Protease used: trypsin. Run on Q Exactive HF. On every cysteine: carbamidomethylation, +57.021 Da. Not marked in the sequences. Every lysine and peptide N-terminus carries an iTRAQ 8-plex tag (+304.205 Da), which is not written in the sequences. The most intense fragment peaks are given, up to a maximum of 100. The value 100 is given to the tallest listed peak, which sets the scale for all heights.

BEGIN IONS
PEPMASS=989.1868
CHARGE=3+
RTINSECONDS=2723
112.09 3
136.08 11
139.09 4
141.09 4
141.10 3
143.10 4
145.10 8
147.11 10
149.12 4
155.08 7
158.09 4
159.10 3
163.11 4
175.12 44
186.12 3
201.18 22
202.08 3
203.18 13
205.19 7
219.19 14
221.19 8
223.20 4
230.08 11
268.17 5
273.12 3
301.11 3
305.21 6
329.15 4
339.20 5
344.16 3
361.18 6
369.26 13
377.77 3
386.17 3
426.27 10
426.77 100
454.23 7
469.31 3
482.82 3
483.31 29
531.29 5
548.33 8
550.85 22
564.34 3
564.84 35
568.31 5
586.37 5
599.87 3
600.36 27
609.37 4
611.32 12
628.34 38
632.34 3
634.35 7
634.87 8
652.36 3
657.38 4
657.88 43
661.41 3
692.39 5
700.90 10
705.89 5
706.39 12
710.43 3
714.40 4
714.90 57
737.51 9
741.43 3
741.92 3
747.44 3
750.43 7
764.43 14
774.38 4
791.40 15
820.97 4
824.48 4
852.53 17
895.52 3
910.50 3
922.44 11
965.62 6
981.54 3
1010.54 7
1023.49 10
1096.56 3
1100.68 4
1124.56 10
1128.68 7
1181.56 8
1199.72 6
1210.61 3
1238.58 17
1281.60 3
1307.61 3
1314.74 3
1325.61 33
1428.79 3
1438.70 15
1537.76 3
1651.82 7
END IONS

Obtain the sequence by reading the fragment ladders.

Precursor (3+) at m/z 989.1868: neutral mass 2964.539 Da.

y ions in order from the C-terminus, measured from water plus a proton (19.018):
y1 175.12: +156.10 = R
y 361.18: +186.06 = possibly W, or A + D, or E + G
y 531.29: +170.11 = possibly A + V, or G + L/I
y 628.34: +97.05 = P
y 791.40: +163.06 = Y
y 922.44: +131.04 = M
y 1023.49: +101.05 = T
y 1181.56: +158.07 = possibly A + S, or G + T
y 1238.58: +57.02 = G
y 1325.61: +87.03 = S
y 1438.70: +113.09 = L/I
y 1537.76: +99.06 = V
y 1651.82: +114.06 = N
How far from the last y ion to MH+? 1313.73 = a gap (residues unknown)

Here is the b series, read from the N-terminus and starting from a proton (1.007):
b1 737.51: +736.50 = K(+304.21) with the terminal +304.21
b2 852.53: +115.02 = D
b3 965.62: +113.09 = L/I
b4 1128.68: +163.06 = Y
b5 1199.72: +71.04 = A
b6 1314.74: +115.02 = a gap consistent with D
b7 1428.79: +114.05 = N

Putting the steps together: KDLYA<gap 115.02>NVLSG<gap 158.07>TMYP<gap 170.11><gap 186.06>R. This is not a full sequence. Mass does not tell L from I, so L stands for either.

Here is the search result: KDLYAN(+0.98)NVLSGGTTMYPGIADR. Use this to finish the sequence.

- N(+0.98): calculated 115.027, observed 115.02
- GT: calculated 158.069, observed 158.07
- GI: calculated 170.106, observed 170.11
- AD: calculated 186.064, observed 186.06
Calculated mass 2964.548 Da; observed 2964.539 Da.

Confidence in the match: almost certain, 98%
Peaks accounted for: imm R-NH3 (112.09), imm Y (136.08), int. PG (155.08), y1-NH3 (158.09), y1 (175.12), int. SGG (202.08), int. N(+0.98)N (230.08), int. PGI (268.17), y2-NH3 (273.12), int. AN(+0.98)N (301.11), int. N(+0.98)NV (329.15), int. PGIA (339.20), y3-NH3 (344.16), y3 (361.18), b1 2+ (369.26), b2 2+ (426.77), int. PGIAD (454.23), b3 2+ (483.31), y5 (531.29), b4 2+ (564.84), b5 2+ (600.36), y6-NH3 (611.32), y6 (628.34), b6 2+ (657.88), b7-H2O 2+ (705.89), b7-NH3 2+ (706.39), b7 2+ (714.90), b1 (737.51), b8 2+ (764.43), y7-NH3 (774.38), y7 (791.40), b9 2+ (820.97), b2 (852.53), y8 (922.44), b3 (965.62), y9 (1023.49), a4 (1100.68), b4 (1128.68), y11 (1181.56), b5 (1199.72), y12 (1238.58), y13-H2O (1307.61), b6 (1314.74), y13 (1325.61), b7 (1428.79), y14 (1438.70), y15 (1537.76), y16 (1651.82)